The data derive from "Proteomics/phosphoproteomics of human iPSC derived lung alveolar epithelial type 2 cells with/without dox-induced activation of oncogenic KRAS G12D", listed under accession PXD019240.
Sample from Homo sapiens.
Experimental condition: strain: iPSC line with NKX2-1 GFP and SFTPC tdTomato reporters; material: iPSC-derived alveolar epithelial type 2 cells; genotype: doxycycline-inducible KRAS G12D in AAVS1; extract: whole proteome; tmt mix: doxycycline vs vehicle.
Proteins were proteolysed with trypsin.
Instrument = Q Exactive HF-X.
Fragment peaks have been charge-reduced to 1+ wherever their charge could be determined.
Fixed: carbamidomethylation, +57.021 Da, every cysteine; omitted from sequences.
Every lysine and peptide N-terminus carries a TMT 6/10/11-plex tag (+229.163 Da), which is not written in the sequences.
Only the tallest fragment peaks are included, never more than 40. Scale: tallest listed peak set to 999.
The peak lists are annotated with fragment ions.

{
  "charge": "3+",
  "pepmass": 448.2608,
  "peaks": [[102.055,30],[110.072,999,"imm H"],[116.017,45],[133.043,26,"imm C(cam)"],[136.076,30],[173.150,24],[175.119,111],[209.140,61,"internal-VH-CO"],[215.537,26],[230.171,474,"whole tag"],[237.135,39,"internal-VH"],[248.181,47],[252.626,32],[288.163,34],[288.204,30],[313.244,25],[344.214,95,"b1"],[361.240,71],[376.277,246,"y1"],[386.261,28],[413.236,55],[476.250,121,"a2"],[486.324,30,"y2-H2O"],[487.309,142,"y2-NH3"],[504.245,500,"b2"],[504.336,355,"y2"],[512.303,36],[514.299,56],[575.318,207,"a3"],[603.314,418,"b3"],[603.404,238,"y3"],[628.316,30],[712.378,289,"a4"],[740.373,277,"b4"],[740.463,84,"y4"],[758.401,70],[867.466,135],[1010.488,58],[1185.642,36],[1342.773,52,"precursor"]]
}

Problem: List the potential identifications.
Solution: NCVHVQK
Confidence: 99%

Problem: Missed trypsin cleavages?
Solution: Count: 0.

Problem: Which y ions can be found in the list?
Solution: y1, y2, y3 and y4.